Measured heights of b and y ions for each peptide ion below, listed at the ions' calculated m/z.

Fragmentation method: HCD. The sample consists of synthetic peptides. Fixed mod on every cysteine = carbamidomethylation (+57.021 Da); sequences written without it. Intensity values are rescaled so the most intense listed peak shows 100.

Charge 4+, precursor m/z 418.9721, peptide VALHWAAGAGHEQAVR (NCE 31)
171.113 (12) = b2
175.119 (23) = y1
274.187 (4) = y2
304.171 (15) = b5^2
345.224 (17) = y3
370.196 (35) = y6^2
398.707 (25) = y7^2
421.256 (5) = b4
434.225 (16) = y8^2
462.736 (49) = y9^2
463.897 (100) = y13^3
473.283 (34) = y4
498.254 (69) = y10^2
501.592 (8) = y14^3
525.271 (40) = y15^3
533.773 (79) = y11^2
602.326 (61) = y5
607.335 (1) = b5
626.813 (81) = y12^2
678.372 (4) = b6
695.342 (15) = y13^2
739.385 (13) = y6
796.406 (26) = y7
867.443 (6) = y8
924.465 (22) = y9
995.502 (20) = y10
1066.539 (12) = y11

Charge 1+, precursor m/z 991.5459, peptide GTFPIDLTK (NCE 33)
147.113 (12) = y1
248.160 (20) = y2
306.145 (7) = b3
361.245 (29) = y3
403.198 (14) = b4
476.271 (47) = y4
516.282 (6) = b5
589.356 (4) = y5
631.309 (5) = b6
686.408 (100) = y6
744.393 (4) = b7
833.477 (16) = y7

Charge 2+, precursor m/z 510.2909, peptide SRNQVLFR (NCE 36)
175.119 (100) = y1
243.625 (6) = b4^2
244.140 (15) = b2
293.159 (6) = b5^2
322.187 (26) = y2
349.701 (1) = b6^2
358.183 (18) = b3
435.271 (42) = y3
466.775 (6) = y7^2
486.242 (36) = b4
534.340 (35) = y4
585.310 (57) = b5
662.398 (28) = y5
698.394 (64) = b6
776.441 (83) = y6
845.463 (28) = b7

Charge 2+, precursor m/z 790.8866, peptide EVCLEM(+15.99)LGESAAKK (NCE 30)
147.113 (36) = y1
229.118 (19) = b2
275.208 (23) = y2
346.245 (18) = y3
389.149 (66) = b3
417.282 (14) = y4
502.233 (14) = b4
504.314 (40) = y5
540.274 (9) = y10^2
596.816 (6) = y11^2
631.276 (7) = b5
633.357 (13) = y6
676.831 (80) = y12^2
690.378 (100) = y7
726.365 (10) = y13^2
778.311 (7) = b6
803.462 (59) = y8
891.395 (7) = b7
950.498 (59) = y9
1079.540 (72) = y10
1192.624 (37) = y11
1352.655 (28) = y12

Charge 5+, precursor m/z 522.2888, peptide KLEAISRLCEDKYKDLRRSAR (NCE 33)
175.119 (49) = y1
242.186 (5) = b2
246.156 (5) = y2
253.496 (56) = y6^3
333.188 (3) = y3
371.229 (23) = b3
379.741 (100) = y6^2
388.891 (10) = y9^3
431.590 (31) = y10^3
437.254 (8) = y7^2
442.266 (3) = b4
469.932 (13) = y11^3
501.302 (10) = y8^2
566.290 (5) = y13^3
582.833 (18) = y9^2
617.321 (8) = b15^3
646.881 (13) = y10^2
658.337 (10) = b11^2
685.029 (18) = y16^3
704.394 (5) = y11^2
722.385 (3) = b12^2
722.724 (21) = y17^3
746.403 (56) = y18^3
789.417 (33) = y19^3

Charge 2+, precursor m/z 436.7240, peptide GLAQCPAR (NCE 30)
171.113 (44) = b2
175.119 (8) = y1
242.150 (9) = b3
246.156 (2) = y2
252.123 (3) = y4^2
316.153 (6) = y5^2
343.209 (42) = y3
351.671 (4) = y6^2
370.208 (2) = b4
503.239 (84) = y4
631.298 (51) = y5
702.335 (100) = y6